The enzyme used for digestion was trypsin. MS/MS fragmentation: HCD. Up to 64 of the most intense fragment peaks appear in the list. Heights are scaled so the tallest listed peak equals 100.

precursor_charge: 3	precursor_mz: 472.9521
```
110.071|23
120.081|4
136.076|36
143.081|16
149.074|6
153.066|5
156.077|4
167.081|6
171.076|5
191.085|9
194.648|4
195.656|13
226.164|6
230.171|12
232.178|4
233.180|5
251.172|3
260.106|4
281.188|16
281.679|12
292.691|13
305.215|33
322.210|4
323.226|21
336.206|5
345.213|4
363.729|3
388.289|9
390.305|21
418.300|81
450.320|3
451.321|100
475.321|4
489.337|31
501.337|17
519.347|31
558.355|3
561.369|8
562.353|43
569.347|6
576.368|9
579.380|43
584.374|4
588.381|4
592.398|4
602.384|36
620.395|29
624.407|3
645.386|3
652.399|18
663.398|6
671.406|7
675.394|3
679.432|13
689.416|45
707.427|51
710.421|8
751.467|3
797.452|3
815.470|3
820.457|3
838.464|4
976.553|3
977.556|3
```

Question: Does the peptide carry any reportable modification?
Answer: Yes, the peptide carries a TMTpro tag on the N-terminus and a TMTpro tag on K7.

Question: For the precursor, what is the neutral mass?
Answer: It is 1415.834 Da, since (m/z − 1.00728) × 3 gives that value.

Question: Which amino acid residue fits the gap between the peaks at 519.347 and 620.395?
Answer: A difference of 101.048 is observed; it matches threonine (T), residue mass 101.048.

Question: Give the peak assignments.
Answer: 451.321 = y1; 226.164 = y1++; 579.380 = y2; 710.421 = y3; 797.452 = y4; 418.300 = b1; 519.347 = b2; 620.395 = b3; 707.427 = b4; 838.464 = b5; 561.369 = y2-H2O; 562.353 = y2-NH3; 281.679 = y2-NH3++; 501.337 = b2-H2O; 602.384 = b3-H2O; 689.416 = b4-H2O; 820.457 = b5-H2O; 390.305 = a1; 592.398 = a3; 679.432 = a4; 260.106 = MQ internal; 305.215 = cleaved tag

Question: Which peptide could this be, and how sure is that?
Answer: (+304.21)-ITTSMQK(+304.21) (secure, 99%)

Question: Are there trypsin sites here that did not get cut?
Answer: There are none.

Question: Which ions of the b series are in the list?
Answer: b1, b2, b3, b4 and b5.